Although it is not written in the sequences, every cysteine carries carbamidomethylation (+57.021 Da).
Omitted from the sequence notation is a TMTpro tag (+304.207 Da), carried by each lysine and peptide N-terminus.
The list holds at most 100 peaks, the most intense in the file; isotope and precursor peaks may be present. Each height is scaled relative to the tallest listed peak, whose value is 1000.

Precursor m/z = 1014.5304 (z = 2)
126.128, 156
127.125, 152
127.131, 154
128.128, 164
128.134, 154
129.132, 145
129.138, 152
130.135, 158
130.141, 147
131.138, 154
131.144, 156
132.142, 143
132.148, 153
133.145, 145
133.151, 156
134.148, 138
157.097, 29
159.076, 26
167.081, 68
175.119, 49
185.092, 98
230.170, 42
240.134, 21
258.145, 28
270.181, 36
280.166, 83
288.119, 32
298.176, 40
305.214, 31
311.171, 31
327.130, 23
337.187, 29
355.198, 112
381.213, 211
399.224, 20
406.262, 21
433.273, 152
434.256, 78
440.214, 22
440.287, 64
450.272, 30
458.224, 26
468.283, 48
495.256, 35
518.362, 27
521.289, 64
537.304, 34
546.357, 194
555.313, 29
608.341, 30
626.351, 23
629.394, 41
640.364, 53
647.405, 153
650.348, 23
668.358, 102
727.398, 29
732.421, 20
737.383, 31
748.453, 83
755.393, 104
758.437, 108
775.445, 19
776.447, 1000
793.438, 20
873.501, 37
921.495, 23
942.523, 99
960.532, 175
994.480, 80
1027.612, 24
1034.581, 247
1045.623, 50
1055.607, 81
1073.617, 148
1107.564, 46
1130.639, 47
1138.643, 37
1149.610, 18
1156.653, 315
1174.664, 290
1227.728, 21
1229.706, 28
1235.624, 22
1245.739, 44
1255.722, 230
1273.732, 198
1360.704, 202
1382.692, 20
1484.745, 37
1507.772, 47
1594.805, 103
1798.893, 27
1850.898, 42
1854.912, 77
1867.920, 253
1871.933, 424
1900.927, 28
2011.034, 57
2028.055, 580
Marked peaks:
y1+ +R: 175.119
y6+: 793.438
y7+ +Q: 921.495
y8+ +L: 1034.581
y9+ +D: 1149.610
y11+ +PN: 1360.704
y12+ +F: 1507.772
y13+ +S: 1594.805
b1+ +E: 434.256
b2+ +S: 521.289
b3+ +F: 668.358
b6+ +PND: 994.480
b7+ +L: 1107.564
b8+ +Q: 1235.624
b9+ +F: 1382.692
b3-H2O+: 650.348
a1+: 406.262
a3+: 640.364
p+: 2028.055
intact tag: 305.214
reporter: 126.128
reporter: 127.125
reporter: 127.131
reporter: 128.128
reporter: 128.134
reporter: 129.132
reporter: 129.138
reporter: 130.135
reporter: 130.141
reporter: 131.138
reporter: 131.144
reporter: 132.142
reporter: 132.148
reporter: 133.145
reporter: 133.151
reporter: 134.148
Top hit: ESFPNDLQFNILMR
P(correct): 99%
Calculated mass: 2027.0471 Da; Precursor error: -0.4 ppm; Explained intensity: 41%; Cleavages seen: 9 of 13; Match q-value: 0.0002; Protein match: CLIP-associating protein 2 (Clasp2, Q99JD4); Residues: 758-771; Precursor neutral mass: 2027.046 Da

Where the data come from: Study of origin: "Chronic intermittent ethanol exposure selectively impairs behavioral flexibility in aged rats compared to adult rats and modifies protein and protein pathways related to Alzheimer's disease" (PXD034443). The sample derives from Rattus norvegicus. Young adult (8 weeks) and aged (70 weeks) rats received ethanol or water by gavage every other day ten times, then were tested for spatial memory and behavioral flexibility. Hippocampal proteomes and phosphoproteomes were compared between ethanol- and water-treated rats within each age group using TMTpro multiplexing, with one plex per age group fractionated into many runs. The sample: material: hippocampus; time: young adult (8 weeks old at start); tmt mix: ethanol gavage and water gavage rats; fraction: 6. Proteolytic enzyme: trypsin. Run on Q Exactive HF.